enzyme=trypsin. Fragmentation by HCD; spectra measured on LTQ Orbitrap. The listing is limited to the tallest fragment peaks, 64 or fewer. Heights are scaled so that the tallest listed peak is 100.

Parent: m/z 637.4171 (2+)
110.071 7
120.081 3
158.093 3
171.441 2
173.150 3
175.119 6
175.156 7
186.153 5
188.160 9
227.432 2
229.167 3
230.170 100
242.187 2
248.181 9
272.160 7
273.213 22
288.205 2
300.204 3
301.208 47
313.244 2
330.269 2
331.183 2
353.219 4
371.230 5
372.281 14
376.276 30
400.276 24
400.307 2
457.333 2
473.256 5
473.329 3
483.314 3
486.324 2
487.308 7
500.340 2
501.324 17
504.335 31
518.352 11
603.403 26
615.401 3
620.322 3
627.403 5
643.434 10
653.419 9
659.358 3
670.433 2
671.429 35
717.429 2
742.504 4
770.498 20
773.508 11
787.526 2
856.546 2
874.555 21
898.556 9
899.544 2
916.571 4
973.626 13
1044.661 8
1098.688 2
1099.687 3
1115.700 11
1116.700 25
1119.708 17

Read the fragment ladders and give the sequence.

Precursor: m/z 637.4171; charge: 2+; neutral mass: 1272.820 Da.

y-ion ladder, read starting at the C-terminus, from H2O plus a proton (19.018):
y1 376.276: +357.258 = K(+229.16)
y2 504.335: +128.059 = Q
y3 603.403: +99.068 = V
y5 787.526: +184.123 = maybe A + L/I; order not shown
y6 874.555: +87.029 = S
y7 973.626: +99.071 = V
Whole peptide (MH+) minus the last y ion: 300.20 = A with the terminal +229.16

Start at 1.007 (a proton) and follow the b series from the N-terminus:
b1 301.208: +300.201 = A with the terminal +229.16
b2 400.276: +99.068 = V
b3 487.308: +87.032 = S
b5 671.429: +184.121 = maybe A + L/I; order not shown
b6 770.498: +99.069 = V
b7 898.556: +128.058 = Q
Beyond the last b ion, up to the whole peptide (MH+, less water): 357.26 = K(+229.16)

Reading, N- to C-terminus: (tmt)-AVS[gap 184.121]VQK(tmt) (unresolved stretches are given as masses).

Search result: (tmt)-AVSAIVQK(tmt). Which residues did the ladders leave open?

184.121: AI, 184.121 by calculation
The whole peptide comes to 1272.817 Da, against 1272.820 measured.

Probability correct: 99%
Assignments: whole tag = 230.170 | int SAI = 272.160 | a1 = 273.213 | b1 = 301.208 | int VSAI = 371.230 | a2 = 372.281 | y1 = 376.276 | b2 = 400.276 | y2-H2O = 486.324 | b3 = 487.308 | y2 = 504.335 | y3 = 603.403 | a5 = 643.434 | b5-H2O = 653.419 | b5 = 671.429 | a6 = 742.504 | b6 = 770.498 | y5 = 787.526 | y6-H2O = 856.546 | y6 = 874.555 | b7 = 898.556 | y7 = 973.626